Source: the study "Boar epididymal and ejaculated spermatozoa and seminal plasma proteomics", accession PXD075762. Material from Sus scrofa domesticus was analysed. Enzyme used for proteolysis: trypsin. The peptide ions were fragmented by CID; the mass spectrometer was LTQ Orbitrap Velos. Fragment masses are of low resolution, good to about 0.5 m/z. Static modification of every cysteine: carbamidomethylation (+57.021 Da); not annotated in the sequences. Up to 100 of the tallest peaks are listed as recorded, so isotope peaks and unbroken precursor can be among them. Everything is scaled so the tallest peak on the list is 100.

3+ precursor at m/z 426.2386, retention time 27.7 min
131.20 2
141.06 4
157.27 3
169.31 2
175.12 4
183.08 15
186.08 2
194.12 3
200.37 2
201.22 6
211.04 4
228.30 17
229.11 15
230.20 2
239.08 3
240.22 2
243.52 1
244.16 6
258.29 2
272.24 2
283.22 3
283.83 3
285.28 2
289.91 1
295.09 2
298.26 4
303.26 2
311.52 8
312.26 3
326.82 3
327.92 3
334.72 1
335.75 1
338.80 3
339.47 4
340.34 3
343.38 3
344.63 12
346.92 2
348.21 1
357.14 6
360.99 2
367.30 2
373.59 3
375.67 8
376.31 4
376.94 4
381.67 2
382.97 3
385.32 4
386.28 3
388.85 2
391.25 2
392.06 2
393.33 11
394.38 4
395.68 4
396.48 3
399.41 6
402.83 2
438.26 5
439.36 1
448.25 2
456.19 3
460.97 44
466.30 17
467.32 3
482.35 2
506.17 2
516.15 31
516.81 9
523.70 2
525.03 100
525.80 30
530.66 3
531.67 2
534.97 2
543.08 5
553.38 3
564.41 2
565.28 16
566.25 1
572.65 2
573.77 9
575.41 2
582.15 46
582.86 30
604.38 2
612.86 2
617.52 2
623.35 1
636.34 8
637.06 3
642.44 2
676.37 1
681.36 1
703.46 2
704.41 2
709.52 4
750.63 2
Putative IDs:
- LN[+0.9840]QVANAVYKR (likely, 65%)
- LNQ[+0.9840]VANAVYKR (unlikely, 30%)
The peaks do not settle the modification site.
Neutral mass: 1275.694 Da
Assigned peaks, assuming the first:
| m/z | ion |
|---|---|
| 175.12 | y1 |
| 466.30 | y3 |
| 565.28 | y4 |
| 636.34 | y5 |
| 375.67 | y6++ |
| 460.97 | y8++ |
| 525.03 | y9++ |
| 582.15 | y10++ |
| 357.14 | b3 |
| 456.19 | b4 |
| 211.04 | b2-H2O |
| 573.77 | y10-NH3++ or y10-H2O++ |
| 467.32 | y3 M+1 |
| 566.25 | y4 M+1 |